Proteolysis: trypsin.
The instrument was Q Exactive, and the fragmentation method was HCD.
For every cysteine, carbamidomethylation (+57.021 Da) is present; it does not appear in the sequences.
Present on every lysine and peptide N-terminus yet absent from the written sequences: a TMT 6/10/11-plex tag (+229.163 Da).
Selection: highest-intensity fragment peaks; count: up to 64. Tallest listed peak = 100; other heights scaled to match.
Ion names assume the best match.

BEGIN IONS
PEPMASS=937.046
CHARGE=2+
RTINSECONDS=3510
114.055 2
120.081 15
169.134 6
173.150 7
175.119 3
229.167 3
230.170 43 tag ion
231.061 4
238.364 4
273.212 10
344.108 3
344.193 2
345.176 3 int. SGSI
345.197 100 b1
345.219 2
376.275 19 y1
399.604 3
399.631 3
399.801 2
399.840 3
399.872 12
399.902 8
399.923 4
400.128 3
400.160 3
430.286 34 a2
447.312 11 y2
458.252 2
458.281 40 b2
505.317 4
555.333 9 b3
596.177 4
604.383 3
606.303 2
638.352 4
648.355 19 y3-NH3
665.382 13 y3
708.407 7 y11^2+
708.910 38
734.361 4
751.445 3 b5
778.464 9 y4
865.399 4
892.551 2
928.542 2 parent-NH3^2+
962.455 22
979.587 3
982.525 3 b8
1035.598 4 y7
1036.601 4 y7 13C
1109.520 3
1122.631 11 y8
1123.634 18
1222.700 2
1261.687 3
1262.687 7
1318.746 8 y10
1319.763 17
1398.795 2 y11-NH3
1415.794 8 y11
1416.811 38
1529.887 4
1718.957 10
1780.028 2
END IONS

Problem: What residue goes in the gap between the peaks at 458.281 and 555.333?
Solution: The interval measures 97.052 and matches proline (P), residue mass 97.053.

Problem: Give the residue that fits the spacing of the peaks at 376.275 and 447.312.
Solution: Between the peaks lies a gap of 71.037, matching alanine (A), for which the residue mass is 71.037.

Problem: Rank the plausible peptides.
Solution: DLPPVSGSIIW(diox)AK
Estimated probability: 90%

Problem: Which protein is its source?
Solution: Cytoplasmic dynein 1 heavy chain 1 (Dync1h1, P38650), residues 638 to 650; the same sequence is also encoded elsewhere (other genes: 1).

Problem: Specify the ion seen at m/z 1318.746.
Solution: The ion y10 gives the peak at m/z 1318.746; it corresponds to the last 10 residues (PVSGSIIWAK), charge 1+.

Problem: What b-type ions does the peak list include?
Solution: b1, b2, b3, b5 and b8.

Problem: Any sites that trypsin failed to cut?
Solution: No missed cleavages.